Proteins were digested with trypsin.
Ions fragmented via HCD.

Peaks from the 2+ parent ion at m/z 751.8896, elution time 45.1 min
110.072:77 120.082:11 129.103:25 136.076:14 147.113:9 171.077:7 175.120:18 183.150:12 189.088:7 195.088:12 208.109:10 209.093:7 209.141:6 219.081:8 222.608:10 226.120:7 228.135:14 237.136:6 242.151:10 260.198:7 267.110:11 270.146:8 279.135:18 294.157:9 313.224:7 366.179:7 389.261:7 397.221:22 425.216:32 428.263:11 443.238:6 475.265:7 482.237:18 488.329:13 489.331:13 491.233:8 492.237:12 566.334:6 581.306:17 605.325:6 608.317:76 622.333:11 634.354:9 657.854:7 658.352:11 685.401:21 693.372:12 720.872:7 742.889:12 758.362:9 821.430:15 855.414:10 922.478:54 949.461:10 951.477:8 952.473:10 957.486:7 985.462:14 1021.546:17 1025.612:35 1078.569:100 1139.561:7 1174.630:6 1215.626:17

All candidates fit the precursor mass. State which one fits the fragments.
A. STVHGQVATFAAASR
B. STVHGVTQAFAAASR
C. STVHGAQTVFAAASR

It is B, STVHGVTQAFAAASR. How many b and y ions does each candidate match? 11 for A, 15 for B and 11 for C.

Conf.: almost certain, 99%
Fragment annotation: 110.072 is H immonium, 120.082 is F immonium, 171.077 is b2-H2O, 175.120 is y1, 189.088 is b2, 195.088 is HG internal, 209.141 is VH-CO internal, 237.136 is VH internal, 270.146 is b3-H2O, 294.157 is VHG internal, 397.221 is a4, 425.216 is b4, 475.265 is y5, 482.237 is b5, 581.306 is b6, 608.317 is y12(2+), 622.333 is y6, 657.854 is y13(2+), 658.352 is y13(2+) M+1, 693.372 is y7, 742.889 is prec-H2O(2+), 821.430 is y8, 922.478 is y9, 1021.546 is y10, 1078.569 is y11, 1215.626 is y12